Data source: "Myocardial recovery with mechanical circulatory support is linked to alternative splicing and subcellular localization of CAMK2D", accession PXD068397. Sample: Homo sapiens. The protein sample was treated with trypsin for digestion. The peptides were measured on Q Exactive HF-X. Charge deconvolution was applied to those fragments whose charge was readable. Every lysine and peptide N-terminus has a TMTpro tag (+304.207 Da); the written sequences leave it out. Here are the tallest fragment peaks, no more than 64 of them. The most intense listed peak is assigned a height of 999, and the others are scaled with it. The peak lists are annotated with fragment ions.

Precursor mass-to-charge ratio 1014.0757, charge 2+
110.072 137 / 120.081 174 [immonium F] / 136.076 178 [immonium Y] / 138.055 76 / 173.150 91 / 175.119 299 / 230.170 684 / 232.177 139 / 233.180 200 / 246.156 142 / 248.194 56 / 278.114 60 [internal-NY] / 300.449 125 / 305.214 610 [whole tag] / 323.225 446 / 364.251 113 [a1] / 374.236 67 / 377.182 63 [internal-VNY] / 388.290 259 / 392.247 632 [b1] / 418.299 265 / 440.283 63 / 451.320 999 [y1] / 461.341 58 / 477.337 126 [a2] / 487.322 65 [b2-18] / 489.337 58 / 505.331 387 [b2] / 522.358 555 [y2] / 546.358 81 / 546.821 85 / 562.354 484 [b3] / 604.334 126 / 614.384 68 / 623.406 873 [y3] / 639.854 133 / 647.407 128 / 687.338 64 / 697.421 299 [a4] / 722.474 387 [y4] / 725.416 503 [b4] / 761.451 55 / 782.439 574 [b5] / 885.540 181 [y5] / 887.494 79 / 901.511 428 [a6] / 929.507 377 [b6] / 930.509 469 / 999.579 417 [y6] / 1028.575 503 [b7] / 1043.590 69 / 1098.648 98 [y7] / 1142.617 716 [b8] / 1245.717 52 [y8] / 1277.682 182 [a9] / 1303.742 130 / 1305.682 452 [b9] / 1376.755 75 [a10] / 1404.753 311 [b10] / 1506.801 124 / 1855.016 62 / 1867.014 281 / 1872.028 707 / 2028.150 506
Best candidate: SLGYGFVNYVTAK - almost certain
PTMs: only the fixed ones | Molecular formula: C83[13C]14H149N17[15N]4O25 | Bond coverage: 12 of 12 | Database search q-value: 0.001 | Precursor neutral mass: 2026.137 Da